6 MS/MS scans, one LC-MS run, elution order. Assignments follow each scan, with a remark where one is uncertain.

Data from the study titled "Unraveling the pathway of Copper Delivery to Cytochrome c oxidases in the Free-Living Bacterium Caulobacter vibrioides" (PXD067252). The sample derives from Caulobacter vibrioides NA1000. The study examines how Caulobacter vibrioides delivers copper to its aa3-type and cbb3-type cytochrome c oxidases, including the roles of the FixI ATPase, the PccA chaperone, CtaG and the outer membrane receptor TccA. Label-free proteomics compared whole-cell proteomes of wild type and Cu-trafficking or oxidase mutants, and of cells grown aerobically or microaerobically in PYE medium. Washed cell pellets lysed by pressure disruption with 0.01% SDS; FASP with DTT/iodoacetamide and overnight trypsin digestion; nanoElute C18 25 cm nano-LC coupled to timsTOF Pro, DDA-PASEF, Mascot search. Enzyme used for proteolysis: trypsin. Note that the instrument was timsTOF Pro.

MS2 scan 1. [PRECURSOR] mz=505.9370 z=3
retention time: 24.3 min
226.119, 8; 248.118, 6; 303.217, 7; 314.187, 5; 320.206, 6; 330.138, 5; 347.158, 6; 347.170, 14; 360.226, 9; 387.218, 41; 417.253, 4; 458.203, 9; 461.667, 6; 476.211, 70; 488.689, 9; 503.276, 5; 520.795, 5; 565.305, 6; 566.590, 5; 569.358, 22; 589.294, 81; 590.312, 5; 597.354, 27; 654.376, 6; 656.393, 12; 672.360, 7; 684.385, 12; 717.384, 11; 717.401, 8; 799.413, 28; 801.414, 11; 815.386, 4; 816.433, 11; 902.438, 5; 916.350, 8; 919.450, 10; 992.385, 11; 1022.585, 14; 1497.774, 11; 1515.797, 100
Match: RVMPISDKLEGDR [0.99]
PTMs: none | Species: Caulobacter vibrioides | Measured neutral mass: 1514.789 Da
Identified fragments: y3 = 347.170, y4 = 476.211, y5 = 589.294, y6 = 717.384, y8 = 919.450, b3 = 387.218, b5 = 597.354, b6 = 684.385, b7 = 799.413, b9^2 = 520.795, y3-NH3 = 330.138, y4-H2O = 458.203, y7-NH3 = 815.386, b9-H2O = 1022.585, a5 = 569.358, a6 = 656.393, precursor = 1515.797

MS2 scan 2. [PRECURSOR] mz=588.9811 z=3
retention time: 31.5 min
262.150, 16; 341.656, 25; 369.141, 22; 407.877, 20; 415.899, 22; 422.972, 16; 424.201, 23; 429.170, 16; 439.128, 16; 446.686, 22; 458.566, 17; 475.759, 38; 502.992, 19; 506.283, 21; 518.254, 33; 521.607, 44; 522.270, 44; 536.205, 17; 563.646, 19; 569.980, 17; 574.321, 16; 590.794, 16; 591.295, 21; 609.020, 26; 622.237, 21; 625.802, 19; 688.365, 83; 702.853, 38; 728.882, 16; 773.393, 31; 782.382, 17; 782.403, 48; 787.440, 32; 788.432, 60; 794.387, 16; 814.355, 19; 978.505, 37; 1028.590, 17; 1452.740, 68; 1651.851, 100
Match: LAQEGTHQLVVADLDR [0.90]
PTMs: none | Species: Caulobacter vibrioides | Measured neutral mass: 1763.921 Da
Identified fragments: y4 = 518.254, y6 = 688.365, y7 = 787.440, y9 = 1028.590, y13 = 1452.740, y15 = 1651.851, b9 = 978.505, y9-NH3^2 = 506.283, y10-H2O^2 = 574.321, y14-NH3^2 = 782.382, b8-H2O^2 = 424.201

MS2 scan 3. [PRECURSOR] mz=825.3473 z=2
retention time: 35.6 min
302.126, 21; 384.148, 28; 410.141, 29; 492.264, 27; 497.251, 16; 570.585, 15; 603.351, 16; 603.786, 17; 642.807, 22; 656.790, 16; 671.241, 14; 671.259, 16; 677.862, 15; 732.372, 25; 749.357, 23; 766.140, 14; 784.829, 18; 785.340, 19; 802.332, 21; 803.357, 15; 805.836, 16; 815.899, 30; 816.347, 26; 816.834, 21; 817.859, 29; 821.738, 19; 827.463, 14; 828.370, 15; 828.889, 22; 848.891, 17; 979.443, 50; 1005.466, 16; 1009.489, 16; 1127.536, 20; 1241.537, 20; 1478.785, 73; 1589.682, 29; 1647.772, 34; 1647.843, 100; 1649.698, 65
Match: M(+15.99)DFNFTEEQSMVR [0.90]
PTMs: oxidation on M1 | Species: Caulobacter vibrioides | Measured neutral mass: 1648.680 Da
Identified fragments: y4 = 492.264, y6 = 749.357, y8 = 979.443, b3 = 410.141, b5 = 671.241, precursor-H2O^2 = 816.347, precursor-NH3^2 = 816.834

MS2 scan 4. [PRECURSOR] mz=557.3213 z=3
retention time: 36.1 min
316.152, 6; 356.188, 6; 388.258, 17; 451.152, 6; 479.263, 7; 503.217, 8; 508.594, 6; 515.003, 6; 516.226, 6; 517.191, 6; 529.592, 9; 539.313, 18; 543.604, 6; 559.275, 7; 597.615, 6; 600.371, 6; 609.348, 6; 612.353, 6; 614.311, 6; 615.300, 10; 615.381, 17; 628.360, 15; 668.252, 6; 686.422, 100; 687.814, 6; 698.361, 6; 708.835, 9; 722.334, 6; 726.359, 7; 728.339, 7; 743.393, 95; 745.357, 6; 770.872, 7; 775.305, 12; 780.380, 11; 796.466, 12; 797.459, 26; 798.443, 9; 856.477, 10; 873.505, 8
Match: KLLSDADIQANIAGIK [0.90]
PTMs: none | Species: Caulobacter vibrioides | Measured neutral mass: 1668.942 Da
Identified fragments: y4 = 388.258, y6 = 615.381, y7 = 686.422, b6 = 628.360, b7 = 743.393, b8 = 856.477, y8-NH3 = 797.459, b5-H2O = 539.313, b7-NH3 = 726.359, a6 = 600.371, LSD internal = 316.152

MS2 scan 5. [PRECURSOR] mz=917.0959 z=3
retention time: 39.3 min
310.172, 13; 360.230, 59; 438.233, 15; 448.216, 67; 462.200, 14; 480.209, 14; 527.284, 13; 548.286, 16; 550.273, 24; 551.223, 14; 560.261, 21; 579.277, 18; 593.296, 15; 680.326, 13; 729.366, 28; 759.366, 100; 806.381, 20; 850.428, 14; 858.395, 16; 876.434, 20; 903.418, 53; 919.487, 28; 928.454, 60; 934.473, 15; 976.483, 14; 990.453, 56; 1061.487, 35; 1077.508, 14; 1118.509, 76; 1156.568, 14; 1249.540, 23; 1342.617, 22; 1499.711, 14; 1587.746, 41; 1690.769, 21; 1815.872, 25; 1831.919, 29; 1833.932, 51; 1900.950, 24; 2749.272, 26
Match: YTNTVTGLTYATDVMGASGSPDVSADR [0.90]
PTMs: none | Species: Caulobacter vibrioides | Measured neutral mass: 2748.266 Da
Identified fragments: y4 = 448.216, y7 = 759.366, y9 = 903.418, y10 = 990.453, y11 = 1061.487, y12 = 1118.509, y13 = 1249.540, b4 = 480.209, b5 = 579.277, b6 = 680.326, b8 = 850.428, b4-H2O = 462.200, precursor = 2749.272
Another precursor seems to contribute: VFLMGEEVAQYQGAYK, charge 2, m/z 916.95; its peaks: b3 = 360.230, y4 = 438.233, b7 = 806.381, y8 = 928.454, b9 = 976.483, y10 = 1156.568

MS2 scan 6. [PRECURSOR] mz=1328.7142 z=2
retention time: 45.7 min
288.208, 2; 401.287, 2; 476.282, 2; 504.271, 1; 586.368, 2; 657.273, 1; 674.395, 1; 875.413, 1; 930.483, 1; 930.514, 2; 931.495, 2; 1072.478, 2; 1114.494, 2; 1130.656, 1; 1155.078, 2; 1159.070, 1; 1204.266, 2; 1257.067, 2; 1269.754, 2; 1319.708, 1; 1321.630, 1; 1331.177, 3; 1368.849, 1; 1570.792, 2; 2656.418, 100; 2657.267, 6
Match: LVGSFPIDESDQILLVTDQGQLIR [0.60]
Measured neutral mass: 2655.414 Da
Identified fragments: y2 = 288.208, y3 = 401.287, y5 = 586.368, y8 = 930.514, precursor-H2O^2 = 1319.708, precursor = 2656.418